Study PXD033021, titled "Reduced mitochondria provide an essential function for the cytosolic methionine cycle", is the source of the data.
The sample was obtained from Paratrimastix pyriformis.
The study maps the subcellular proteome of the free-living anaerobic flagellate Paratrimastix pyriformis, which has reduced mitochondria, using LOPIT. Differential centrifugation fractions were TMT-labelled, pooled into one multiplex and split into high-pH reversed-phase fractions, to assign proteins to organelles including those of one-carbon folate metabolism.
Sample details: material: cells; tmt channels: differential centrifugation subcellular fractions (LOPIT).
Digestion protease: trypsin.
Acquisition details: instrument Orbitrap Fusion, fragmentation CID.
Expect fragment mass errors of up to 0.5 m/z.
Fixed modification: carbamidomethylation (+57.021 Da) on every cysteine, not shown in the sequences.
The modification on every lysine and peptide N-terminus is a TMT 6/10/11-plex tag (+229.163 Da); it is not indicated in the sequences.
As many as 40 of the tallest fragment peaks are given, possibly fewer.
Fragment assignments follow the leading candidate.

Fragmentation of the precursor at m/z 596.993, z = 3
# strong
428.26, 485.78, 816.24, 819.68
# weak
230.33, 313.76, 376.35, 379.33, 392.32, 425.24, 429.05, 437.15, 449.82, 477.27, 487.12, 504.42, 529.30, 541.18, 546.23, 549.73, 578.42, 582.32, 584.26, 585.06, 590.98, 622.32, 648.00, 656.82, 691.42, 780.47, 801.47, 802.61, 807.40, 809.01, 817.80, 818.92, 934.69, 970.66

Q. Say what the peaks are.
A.
376.35 y1
477.27 y2
578.42 y3
819.68 y5
934.69 y6
622.32 y9++
428.26 b5++
485.78 b6++
549.73 b7++
801.47 y5-H2O
802.61 y5-NH3
529.30 b2-NH3

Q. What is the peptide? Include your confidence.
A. CRPPDDQLTTK [secure, 99%]

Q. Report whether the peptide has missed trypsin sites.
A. None were missed.

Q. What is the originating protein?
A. Transmembrane 9 superfamily member (PAPYR_2327, A0ABQ8UQ47), residues 57 to 67.